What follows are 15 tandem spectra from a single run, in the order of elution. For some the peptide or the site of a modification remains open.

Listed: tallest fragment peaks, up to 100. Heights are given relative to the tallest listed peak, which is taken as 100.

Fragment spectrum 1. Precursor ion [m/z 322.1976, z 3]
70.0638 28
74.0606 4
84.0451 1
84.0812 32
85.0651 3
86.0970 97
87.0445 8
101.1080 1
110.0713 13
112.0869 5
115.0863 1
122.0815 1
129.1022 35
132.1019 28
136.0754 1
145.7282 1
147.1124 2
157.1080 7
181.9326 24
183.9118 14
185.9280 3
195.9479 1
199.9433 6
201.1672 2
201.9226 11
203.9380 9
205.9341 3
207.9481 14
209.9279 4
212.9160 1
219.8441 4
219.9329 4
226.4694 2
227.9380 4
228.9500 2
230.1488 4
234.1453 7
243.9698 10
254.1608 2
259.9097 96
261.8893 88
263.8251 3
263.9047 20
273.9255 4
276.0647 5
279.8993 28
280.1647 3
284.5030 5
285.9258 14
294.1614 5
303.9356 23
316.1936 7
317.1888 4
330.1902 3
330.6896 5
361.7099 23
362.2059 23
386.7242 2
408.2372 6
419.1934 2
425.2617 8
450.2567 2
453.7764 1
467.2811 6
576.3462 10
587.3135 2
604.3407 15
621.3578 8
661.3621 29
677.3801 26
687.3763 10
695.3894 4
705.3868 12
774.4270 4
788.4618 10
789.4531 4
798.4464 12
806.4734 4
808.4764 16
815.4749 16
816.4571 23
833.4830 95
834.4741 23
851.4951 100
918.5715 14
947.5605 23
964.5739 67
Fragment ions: Imm-P 70.06 | Imm-T 74.06 | Imm-K-NH3 84.08 | Imm-L/I 86.10 | Imm-K 101.11 | Imm-H 110.07 | Imm-R-NH3 112.09 | y(1) 132.10 | b(4)++ 234.15 | b(2) 254.16 | precursor-H2O+++ 316.19 | b(7)-H2O++ 408.24 | b(4)-NH3 450.26 | b(4) 467.28 | a(5) 576.35 | b(5)-NH3 587.31 | b(5) 604.34 | internal PGRHTK 677.38 | b(6)-H2O 687.38 | b(6) 705.39 | y(7) 808.48 | b(7)-H2O 815.47 | b(7)-NH3 816.46 | b(7) 833.48 | precursor 964.57
Call: RPGRHTKL
ID confidence: 95%

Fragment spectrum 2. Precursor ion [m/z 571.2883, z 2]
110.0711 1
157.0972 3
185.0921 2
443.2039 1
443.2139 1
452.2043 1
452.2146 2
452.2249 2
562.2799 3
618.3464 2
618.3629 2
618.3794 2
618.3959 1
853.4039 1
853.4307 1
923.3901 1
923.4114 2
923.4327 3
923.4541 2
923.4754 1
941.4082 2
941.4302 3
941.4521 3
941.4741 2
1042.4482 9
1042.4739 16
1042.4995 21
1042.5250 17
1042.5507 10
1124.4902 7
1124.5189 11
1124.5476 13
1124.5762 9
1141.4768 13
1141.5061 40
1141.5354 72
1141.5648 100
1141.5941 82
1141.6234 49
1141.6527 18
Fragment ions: -
Call: none found

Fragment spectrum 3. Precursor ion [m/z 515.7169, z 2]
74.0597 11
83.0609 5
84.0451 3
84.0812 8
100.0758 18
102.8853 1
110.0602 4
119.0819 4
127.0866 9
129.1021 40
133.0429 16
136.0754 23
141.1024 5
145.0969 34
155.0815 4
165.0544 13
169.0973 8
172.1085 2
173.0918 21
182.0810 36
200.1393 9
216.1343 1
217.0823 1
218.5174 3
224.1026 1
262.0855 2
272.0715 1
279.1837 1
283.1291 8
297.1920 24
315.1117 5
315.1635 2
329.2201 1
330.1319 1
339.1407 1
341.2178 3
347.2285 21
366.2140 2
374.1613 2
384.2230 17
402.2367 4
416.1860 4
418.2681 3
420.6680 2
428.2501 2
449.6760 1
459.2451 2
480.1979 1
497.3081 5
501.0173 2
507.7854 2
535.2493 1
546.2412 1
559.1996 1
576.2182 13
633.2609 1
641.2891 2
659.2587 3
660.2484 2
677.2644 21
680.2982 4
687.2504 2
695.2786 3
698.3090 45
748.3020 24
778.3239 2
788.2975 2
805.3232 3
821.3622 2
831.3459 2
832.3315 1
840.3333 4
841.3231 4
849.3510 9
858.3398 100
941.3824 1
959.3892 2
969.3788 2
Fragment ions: Imm-T 74.06 | Imm-Y 136.08 | y(1) 182.08 | internal TCG 262.09 | y(2) 283.13 | b(4)-H2O 315.11 | internal GRSD 416.19 | b(6) 546.24 | y(5) 641.29 | y(6)-H2O 680.30 | y(6) 698.31 | b(8) 748.30 | b(9)-H2O 831.35 | b(9)-NH3 832.33 | b(9) 849.35
Call: GATCGRSDTY
ID confidence: 85%

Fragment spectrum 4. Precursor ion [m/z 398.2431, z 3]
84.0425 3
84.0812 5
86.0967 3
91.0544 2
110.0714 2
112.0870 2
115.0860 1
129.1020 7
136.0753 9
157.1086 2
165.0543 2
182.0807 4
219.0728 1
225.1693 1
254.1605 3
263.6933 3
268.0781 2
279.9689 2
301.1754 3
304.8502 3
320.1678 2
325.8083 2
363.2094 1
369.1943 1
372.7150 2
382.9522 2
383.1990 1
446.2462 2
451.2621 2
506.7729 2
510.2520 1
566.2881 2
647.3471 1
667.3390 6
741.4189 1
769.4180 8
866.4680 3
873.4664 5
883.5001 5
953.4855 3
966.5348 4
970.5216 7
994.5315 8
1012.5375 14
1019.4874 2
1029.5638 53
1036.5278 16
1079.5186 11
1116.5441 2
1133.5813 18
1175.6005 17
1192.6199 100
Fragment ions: Imm-K-NH3 84.08 | Imm-L/I 86.10 | Imm-R-NH3 112.09 | Imm-Y 136.08 | y(1) 182.08 | b(4)++ 263.69 | y(3) 451.26 | y(4) 566.29 | y(5) 667.34
Call: RLKKTDRIY
ID confidence: 90%

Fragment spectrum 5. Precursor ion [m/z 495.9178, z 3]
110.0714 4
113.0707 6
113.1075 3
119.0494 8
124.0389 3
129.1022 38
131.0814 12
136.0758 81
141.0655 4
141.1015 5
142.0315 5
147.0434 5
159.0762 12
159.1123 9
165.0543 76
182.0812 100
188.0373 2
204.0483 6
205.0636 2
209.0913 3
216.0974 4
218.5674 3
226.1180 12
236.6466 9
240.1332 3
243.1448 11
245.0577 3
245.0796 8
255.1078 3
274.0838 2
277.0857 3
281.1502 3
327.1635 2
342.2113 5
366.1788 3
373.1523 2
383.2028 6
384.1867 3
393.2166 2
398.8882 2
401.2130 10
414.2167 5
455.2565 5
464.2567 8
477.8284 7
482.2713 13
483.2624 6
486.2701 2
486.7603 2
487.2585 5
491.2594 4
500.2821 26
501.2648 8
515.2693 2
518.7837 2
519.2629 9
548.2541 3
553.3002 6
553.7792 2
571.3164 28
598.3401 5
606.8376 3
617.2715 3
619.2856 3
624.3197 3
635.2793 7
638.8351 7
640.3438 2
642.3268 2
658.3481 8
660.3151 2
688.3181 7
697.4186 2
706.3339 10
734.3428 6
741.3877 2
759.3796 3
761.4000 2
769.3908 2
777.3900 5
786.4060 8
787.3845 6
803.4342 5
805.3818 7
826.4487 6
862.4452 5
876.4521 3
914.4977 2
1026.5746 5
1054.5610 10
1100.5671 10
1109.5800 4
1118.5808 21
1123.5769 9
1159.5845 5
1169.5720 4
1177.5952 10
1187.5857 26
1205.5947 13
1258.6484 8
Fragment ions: a(2) 131.08 | Imm-Y 136.08 | b(2)-H2O 141.07 | b(2) 159.08 | y(1) 182.08 | internal GM[Oxidation] 205.06 | internal TN 216.10 | internal NK 243.14 | b(3)-H2O 255.11 | y(2) 281.15 | internal NKV 342.21 | b(4)-H2O 383.20 | b(4)-NH3 384.19 | b(4) 401.21 | b(5)-H2O 482.27 | b(5)-NH3 483.26 | b(10)++ 486.27 | b(5) 500.28 | b(6)-H2O 553.30 | b(6) 571.32 | b(7)-H2O 640.34 | b(7) 658.35 | y(13)-NH3++ 706.33 | b(8)-NH3 769.39 | b(8) 786.41 | b(9) 914.50 | b(11)-CH4SO 1054.56 | b(11)-H2O 1100.57 | b(11) 1118.58 | a(12) 1177.60 | b(12)-H2O 1187.59 | b(12) 1205.59
Call: GTNKVASQKGM[Oxidation]SVY
ID confidence: 99%

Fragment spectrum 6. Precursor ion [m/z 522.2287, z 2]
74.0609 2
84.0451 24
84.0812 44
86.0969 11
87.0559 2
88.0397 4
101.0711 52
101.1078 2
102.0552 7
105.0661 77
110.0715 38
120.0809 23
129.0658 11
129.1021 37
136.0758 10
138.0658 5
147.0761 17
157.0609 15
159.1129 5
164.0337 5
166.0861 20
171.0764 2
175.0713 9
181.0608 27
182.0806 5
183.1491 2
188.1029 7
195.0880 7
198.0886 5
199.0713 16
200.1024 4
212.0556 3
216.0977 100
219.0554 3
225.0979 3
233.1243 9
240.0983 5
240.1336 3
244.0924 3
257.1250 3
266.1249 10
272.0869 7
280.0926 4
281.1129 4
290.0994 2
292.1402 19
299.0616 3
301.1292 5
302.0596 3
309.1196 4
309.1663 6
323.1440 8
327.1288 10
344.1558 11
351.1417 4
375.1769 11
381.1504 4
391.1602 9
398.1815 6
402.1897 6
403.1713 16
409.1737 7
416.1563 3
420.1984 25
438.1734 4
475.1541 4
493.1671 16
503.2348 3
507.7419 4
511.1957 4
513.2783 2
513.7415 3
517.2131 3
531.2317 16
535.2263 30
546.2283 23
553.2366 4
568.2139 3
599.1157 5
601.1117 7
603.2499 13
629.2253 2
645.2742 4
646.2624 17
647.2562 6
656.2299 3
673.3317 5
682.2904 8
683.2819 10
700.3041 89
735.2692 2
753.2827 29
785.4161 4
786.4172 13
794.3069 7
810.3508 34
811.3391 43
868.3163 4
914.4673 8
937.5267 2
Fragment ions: Imm-Q-NH3 84.05 | Imm-D 88.04 | Imm-Q 101.07 | Imm-H 110.07 | Imm-F 120.08 | y(1) 166.09 | a(2) 188.10 | b(2)-H2O 198.09 | b(2)-NH3 199.07 | b(2) 216.10 | y(2) 281.11 | internal PGH 292.14 | internal GHQ 323.14 | b(3)-NH3 327.13 | b(3) 344.16 | internal HQD 381.15 | y(3)-H2O 391.16 | y(3) 409.17 | internal QPGH 420.20 | internal GHQD 438.17 | internal PGHQD 535.23 | y(4) 546.23 | y(5) 603.25 | y(6)-H2O 682.29 | y(6)-NH3 683.28 | y(6) 700.30 | y(7)-H2O 810.35 | y(7)-NH3 811.34
Call: SQQPGHQDF
ID confidence: 99%

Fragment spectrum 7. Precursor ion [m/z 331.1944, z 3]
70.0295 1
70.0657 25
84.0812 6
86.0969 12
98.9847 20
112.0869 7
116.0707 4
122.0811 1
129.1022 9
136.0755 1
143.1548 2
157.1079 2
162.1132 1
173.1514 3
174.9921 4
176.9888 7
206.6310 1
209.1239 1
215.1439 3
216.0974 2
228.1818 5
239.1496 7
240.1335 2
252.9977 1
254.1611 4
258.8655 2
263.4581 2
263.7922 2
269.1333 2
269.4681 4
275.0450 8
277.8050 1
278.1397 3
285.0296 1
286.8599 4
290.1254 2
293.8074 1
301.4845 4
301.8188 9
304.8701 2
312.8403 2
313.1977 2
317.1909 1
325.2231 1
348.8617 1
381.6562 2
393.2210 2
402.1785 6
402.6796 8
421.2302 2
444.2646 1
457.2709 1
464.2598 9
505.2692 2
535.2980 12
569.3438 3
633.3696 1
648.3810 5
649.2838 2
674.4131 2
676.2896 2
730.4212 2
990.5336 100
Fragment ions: Imm-K-NH3 84.08 | Imm-L/I 86.10 | Imm-R-NH3 112.09 | b(2) 216.10 | y(3) 393.22 | b(4) 457.27 | y(4) 464.26 | y(5) 535.30 | y(6) 648.38
Call: SQKIAARAF
ID confidence: 60%
Alternatives: SQKIAFARA 30%
The evidence is split between these peptides.

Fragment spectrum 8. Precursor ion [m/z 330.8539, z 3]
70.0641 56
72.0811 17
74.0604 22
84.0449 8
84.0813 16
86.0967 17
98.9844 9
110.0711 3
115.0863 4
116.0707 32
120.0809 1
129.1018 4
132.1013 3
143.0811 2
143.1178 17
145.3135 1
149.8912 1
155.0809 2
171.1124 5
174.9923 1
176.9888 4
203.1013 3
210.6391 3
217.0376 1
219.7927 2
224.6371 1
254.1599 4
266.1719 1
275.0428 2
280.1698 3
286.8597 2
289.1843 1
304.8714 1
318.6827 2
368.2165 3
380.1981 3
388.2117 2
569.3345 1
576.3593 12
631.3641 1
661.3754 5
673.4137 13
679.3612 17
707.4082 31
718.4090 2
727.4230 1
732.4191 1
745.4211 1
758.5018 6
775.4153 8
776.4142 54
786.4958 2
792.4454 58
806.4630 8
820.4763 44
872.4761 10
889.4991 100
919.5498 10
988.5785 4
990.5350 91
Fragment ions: -
Call: no confident match

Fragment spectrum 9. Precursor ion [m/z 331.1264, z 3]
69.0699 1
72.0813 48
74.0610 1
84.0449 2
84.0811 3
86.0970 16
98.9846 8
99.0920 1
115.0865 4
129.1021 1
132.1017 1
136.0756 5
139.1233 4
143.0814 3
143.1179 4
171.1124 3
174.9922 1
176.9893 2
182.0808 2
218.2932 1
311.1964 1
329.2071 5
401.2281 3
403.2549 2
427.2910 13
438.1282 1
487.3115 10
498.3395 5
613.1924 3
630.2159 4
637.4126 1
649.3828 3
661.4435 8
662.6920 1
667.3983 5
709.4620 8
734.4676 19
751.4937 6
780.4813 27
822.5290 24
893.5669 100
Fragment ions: -
Call: no peptide assigned

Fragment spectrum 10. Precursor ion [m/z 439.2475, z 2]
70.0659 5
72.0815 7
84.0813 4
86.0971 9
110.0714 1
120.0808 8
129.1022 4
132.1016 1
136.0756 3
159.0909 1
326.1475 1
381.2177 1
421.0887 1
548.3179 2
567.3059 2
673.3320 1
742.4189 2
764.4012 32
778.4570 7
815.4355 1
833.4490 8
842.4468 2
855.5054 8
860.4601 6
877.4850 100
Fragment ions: -
Call: none found

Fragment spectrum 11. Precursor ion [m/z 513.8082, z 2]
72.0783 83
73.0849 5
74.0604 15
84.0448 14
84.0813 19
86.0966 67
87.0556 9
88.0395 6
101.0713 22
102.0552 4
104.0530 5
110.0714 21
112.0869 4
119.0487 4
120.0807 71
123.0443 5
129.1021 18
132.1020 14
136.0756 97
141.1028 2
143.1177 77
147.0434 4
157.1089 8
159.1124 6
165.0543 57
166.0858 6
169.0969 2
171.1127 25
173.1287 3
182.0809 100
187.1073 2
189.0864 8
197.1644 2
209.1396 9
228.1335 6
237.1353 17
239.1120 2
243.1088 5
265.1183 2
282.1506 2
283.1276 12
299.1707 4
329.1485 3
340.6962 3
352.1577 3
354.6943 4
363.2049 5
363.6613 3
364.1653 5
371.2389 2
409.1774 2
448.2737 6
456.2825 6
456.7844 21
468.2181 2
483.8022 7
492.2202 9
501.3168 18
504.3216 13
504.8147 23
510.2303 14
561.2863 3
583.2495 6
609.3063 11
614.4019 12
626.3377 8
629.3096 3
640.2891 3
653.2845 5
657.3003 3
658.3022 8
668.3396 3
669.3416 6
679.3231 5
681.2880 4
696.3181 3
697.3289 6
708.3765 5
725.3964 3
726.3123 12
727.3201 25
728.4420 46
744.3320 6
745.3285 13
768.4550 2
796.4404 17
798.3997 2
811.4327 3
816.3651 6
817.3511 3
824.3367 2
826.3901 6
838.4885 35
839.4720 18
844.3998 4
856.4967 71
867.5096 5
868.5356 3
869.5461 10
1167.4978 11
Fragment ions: Imm-V 72.08 | Imm-Q-NH3 84.04 | Imm-L/I 86.10 | Imm-N 87.06 | Imm-Q 101.07 | Imm-R-NH3 112.09 | y(1) 132.10 | a(2) 143.12 | b(2) 171.11 | b(3) 299.17 | y(4) 501.32 | y(5) 614.40 | y(6) 728.44 | b(7) 796.44 | y(7)-NH3 839.47 | y(7) 856.50
Call: AVQNIRNVL
ID confidence: 95%

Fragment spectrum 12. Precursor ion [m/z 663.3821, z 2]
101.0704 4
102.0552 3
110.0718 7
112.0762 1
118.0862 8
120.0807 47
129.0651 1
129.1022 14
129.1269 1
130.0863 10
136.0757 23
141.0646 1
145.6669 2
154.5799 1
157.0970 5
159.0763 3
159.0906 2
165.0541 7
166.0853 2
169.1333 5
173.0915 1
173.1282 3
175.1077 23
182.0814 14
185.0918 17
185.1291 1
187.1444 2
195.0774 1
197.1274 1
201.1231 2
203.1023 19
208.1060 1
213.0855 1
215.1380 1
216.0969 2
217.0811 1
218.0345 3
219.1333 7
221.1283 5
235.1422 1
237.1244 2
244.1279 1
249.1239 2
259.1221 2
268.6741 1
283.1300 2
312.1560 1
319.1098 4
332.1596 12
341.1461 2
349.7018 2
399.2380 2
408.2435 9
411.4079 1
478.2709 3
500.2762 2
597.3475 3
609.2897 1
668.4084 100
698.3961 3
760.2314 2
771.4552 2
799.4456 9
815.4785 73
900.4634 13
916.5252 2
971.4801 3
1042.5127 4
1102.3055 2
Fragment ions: -
Call: not identified

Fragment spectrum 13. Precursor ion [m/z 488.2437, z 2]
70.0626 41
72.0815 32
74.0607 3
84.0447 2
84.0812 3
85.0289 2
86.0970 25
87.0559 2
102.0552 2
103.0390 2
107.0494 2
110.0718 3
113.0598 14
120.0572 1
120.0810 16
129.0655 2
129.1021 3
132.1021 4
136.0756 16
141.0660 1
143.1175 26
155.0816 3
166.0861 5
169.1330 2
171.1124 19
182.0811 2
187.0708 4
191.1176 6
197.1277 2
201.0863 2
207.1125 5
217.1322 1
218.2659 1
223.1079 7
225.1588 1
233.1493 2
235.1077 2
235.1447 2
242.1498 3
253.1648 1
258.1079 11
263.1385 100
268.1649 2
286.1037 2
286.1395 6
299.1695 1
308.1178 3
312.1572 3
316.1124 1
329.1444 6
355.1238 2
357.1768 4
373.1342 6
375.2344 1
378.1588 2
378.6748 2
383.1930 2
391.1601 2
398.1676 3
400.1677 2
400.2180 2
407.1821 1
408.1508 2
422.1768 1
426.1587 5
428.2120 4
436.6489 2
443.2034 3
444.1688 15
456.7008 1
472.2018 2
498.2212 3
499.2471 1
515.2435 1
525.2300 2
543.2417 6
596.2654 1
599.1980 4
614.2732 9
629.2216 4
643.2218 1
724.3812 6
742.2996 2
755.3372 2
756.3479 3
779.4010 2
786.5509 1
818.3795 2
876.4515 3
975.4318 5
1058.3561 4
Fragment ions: Imm-P 70.06 | Imm-V 72.08 | Imm-E-H2O 84.04 | Imm-E 102.06 | Imm-F 120.08 | internal AG 129.07 | a(2) 143.12 | y(1) 166.09 | internal VP-CO 169.13 | b(2) 171.11 | internal GE 187.07 | internal VP 197.13 | internal EA 201.09 | b(3) 242.15 | internal AGE 258.11 | y(2) 263.14 | internal ADV 286.14 | b(4) 299.17 | internal DVP 312.16 | internal EAD 316.11 | internal AGEA 329.14 | internal VAGE 357.18 | internal GEAD 373.13 | internal ADVP 383.19 | a(5) 400.22 | b(5) 428.21 | b(6) 499.25 | b(7)-H2O 596.27 | b(7) 614.27
Call: AVAGEADVPF
ID confidence: 99%

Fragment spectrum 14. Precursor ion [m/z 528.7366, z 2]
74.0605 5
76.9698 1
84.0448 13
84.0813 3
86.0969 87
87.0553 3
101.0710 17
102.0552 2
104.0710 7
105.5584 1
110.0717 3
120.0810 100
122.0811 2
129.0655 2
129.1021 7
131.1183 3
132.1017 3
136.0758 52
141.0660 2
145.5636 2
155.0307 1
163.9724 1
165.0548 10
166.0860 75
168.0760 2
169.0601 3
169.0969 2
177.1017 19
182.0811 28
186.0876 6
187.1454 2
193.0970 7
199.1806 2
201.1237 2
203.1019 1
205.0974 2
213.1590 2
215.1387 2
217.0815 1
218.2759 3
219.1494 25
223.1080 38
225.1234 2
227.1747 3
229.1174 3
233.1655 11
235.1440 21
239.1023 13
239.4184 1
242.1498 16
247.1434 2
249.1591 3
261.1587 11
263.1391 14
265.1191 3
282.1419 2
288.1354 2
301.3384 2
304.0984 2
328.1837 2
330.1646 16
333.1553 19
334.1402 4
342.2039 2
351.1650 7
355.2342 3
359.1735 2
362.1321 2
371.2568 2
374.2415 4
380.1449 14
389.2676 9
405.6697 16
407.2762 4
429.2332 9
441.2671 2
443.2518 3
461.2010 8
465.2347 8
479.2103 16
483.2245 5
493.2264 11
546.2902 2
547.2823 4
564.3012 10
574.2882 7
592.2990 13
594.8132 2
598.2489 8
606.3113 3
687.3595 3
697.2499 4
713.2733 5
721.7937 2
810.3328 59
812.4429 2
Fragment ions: -
Call: no confident match

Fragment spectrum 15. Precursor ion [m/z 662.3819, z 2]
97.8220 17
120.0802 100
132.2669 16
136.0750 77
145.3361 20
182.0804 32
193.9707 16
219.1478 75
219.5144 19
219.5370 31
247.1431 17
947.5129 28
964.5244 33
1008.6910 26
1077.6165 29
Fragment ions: -
Call: no peptide assigned

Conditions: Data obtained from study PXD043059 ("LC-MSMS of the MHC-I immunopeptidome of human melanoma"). The sample was taken from Homo sapiens. The peptides were analyzed without enzymatic digestion. The peptides were measured on orbitrap.